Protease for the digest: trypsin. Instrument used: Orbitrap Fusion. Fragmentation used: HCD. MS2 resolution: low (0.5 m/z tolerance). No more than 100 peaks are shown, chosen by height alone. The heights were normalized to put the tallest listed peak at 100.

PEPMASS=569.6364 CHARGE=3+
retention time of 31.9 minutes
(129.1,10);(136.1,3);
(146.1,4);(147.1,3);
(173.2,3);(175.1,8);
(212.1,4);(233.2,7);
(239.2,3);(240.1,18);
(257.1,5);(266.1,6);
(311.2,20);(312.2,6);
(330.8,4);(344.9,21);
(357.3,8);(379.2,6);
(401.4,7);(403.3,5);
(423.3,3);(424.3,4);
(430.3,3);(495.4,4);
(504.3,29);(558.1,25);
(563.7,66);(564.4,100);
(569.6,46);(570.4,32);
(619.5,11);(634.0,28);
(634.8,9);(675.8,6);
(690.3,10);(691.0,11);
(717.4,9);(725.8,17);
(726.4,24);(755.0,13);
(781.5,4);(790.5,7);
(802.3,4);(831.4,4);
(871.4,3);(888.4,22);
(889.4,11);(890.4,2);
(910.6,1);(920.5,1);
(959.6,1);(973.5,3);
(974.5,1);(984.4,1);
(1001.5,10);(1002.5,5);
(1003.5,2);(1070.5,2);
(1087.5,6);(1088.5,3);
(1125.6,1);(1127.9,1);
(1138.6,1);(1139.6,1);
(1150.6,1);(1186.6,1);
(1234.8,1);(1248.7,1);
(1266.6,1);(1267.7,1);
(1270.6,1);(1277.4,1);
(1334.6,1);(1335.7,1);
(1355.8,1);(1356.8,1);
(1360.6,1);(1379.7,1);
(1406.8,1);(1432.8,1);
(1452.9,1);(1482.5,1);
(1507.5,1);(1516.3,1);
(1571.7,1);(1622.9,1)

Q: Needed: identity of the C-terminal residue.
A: It is arginine (R).

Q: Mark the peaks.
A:
mz,ion
175.1,y1
403.3,y3
504.3,y4
717.4,y6
831.4,y7
888.4,y8
1001.5,y9
1138.6,y10
634.0,y12^2
690.3,y13^2
725.8,y14^2
257.1,b2
129.1,b2^2
871.4,y8-NH3
239.2,b2-H2O
240.1,b2-NH3
311.2,b3-NH3
423.3,b4-H2O
424.3,b4-NH3
344.9,b7-H2O^2
802.3,b8-NH3
401.4,b8-H2O^2
973.5,b10-NH3
1087.5,b11-NH3
563.7,precursor-H2O^3
889.4,y8 isotope
974.5,b10-NH3 isotope
1002.5,y9 isotope
1088.5,b11-NH3 isotope
1139.6,y10 isotope

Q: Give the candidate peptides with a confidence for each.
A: QQALGAHLGNNVTVER
Estimated probability: 99%

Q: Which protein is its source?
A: Centriolar coiled-coil protein of 110 kDa (Ccp110, Q7TSH4), residues 460 to 475.